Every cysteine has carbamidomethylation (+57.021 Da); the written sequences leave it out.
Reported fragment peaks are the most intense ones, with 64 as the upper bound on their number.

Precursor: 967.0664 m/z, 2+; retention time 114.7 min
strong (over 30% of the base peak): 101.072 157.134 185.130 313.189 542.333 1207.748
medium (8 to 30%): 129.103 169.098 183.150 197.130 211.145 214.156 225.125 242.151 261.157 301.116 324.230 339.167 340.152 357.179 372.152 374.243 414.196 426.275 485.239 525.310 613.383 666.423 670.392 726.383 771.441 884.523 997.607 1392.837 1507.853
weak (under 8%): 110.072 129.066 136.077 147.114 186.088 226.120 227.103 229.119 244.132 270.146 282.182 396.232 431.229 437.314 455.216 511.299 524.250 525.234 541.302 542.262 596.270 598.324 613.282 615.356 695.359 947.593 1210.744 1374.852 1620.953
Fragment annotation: 101.072 (imm Q), 129.066 (internal GA), 129.103 (y1-18), 147.114 (y1), 157.134 (a2), 169.098 (internal AP), 183.150 (internal PI-28), 185.130 (b2), 186.088 (internal GQ), 211.145 (internal PI), 214.156 (internal IQ-28), 226.120 (internal QP), 229.119 (internal ID), 242.151 (internal IQ), 244.132 (y2-17), 261.157 (y2), 282.182 (internal PAI), 301.116 (internal DGQ), 313.189 (b3), 324.230 (internal PII), 357.179 (internal QID), 374.243 (y3), 426.275 (b4), 437.314 (internal PIIL), 525.310 (y5-17), 541.302 (b5), 542.333 (y5), 598.324 (b6), 670.392 (y7), 726.383 (b7), 771.441 (y8), 884.523 (y9), 997.607 (y10), 1207.748 (y12), 1392.837 (y14), 1507.853 (y15), 1620.953 (y16)
Best hit: AIQIDGQPIILTGAPAINK
Posterior probability: 99%
Alternatives: none
Mods: none; Molecular formula: C87H149N23O26; Mass error: +7.2 ppm; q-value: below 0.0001; Source protein: Acetyl-CoA carboxylase (ACC1, A0A1D8PRR7); Order not fixed by the main ion series: A1-I2, P8-I9, G13-A14, P15-A16

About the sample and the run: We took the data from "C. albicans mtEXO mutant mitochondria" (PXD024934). Origin (species): Candida albicans. Recorded for this sample: material: isolated mitochondria; extract: FASP trypsin digest. Protease used: trypsin. Fragment spectra were generated by HCD and measured on LTQ Orbitrap Elite.